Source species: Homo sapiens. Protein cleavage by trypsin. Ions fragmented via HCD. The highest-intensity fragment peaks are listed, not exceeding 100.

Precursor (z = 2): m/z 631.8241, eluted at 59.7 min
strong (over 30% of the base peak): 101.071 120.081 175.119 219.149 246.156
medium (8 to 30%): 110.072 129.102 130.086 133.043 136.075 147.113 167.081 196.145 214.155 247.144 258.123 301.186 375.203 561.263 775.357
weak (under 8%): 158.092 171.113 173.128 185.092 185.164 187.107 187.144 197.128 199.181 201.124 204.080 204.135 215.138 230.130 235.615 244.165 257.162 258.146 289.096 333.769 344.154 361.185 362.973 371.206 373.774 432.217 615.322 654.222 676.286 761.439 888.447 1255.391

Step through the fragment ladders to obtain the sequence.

At charge 2+, a precursor m/z of 631.8241 gives a neutral mass of 1261.634 Da.

y ladder, read from the C-terminal end, beginning with water plus a proton (19.018):
y1 175.119: +156.101 = R
y2 246.156: +71.037 = A
y3 361.185: +115.029 = perhaps D
y4 432.217: +71.032 = A
y5 561.263: +129.046 = E
y6 676.286: +115.023 = D
y7 775.357: +99.071 = V
y8 888.447: +113.090 = L/I
MH+ - last y ion: 374.19 = a gap, left open

b series, read from the N-terminus, beginning at a proton (1.007):
b2 247.144: +246.137 = perhaps F + V (order unknown)
b3 375.203: +128.059 = Q

So far the sequence reads (246.137 Da)QLVDEA(115.029 Da)AR, with masses in place of the unread parts. Leu and Ile weigh the same, so both are written L.

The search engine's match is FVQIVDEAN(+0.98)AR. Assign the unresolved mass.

246.137: FV, 246.137 by calculation
115.029: N(+0.98), 115.027 by calculation
Peptide mass: 1261.630 Da (calculated).

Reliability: firm, 99%
Assignments:
m/z 101.071: imm. Q
m/z 120.081: imm. F
m/z 158.092: y1-NH3
m/z 175.119: y1
m/z 219.149: a2
m/z 246.156: y2
m/z 247.144: b2
m/z 344.154: y3-NH3
m/z 361.185: y3
m/z 375.203: b3
m/z 432.217: y4
m/z 561.263: y5
m/z 676.286: y6
m/z 775.357: y7
m/z 888.447: y8